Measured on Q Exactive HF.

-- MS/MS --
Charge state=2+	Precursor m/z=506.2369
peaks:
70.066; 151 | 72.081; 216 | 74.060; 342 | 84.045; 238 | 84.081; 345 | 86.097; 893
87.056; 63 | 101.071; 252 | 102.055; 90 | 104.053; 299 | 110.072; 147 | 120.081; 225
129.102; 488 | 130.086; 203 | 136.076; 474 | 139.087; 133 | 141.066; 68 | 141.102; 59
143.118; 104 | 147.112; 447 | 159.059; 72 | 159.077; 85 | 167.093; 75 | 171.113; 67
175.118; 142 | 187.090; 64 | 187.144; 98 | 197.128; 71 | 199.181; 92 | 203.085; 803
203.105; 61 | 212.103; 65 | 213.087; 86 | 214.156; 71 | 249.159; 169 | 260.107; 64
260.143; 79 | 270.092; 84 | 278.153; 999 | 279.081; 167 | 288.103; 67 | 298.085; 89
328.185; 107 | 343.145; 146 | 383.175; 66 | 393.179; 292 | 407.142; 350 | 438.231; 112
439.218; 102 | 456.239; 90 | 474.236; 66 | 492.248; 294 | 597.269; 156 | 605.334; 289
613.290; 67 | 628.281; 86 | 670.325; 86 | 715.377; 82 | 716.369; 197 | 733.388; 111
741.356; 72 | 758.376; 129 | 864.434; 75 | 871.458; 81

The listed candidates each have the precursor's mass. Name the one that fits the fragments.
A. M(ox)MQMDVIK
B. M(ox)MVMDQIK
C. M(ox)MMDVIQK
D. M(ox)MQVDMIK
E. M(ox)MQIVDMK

It is E, M(ox)MQIVDMK. Matching the b and y ions to the spectrum gives 6 for A, 4 for B, 4 for C, 6 for D and 9 for E.

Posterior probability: 90%
Other candidates: MM(ox)QIVDMK (5%)
Matched peaks (first sequence): [(147.112, "y1"), (278.153, "y2"), (393.179, "y3"), (492.248, "y4"), (605.334, "y5"), (733.388, "y6"), (864.434, "y7"), (279.081, "b2"), (407.142, "b3"), (129.102, "y1-18"), (130.086, "y1-17"), (260.143, "y2-18"), (474.236, "y4-18"), (715.377, "y6-18"), (716.369, "y6-17"), (343.145, "b3-64"), (670.325, "b6-64"), (260.107, "int(MQ)"), (328.185, "int(IVD)"), (456.239, "int(QIVD)"), (72.081, "immonium V"), (84.045, "immonium Q-17"), (84.081, "immonium K-17"), (86.097, "immonium L/I"), (101.071, "immonium Q"), (104.053, "immonium M")]